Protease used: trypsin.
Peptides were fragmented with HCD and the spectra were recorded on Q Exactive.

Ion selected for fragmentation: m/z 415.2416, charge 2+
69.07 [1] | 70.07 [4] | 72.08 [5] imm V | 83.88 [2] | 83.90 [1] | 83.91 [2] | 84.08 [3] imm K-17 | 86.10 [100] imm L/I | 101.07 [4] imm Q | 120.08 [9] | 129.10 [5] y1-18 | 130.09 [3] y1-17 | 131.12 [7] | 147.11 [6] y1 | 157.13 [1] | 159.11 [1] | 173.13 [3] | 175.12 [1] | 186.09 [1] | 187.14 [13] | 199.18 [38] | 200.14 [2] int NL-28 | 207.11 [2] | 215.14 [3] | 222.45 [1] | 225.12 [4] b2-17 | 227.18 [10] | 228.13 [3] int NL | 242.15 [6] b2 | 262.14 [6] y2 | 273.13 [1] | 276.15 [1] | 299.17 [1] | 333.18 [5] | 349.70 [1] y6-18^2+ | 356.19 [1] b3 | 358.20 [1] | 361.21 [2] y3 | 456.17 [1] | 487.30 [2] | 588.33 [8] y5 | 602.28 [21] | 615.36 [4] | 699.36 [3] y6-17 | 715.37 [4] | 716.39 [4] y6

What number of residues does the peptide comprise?
Length: 7 residues.

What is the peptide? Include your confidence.
IQNLVDK
Match probability: 0.99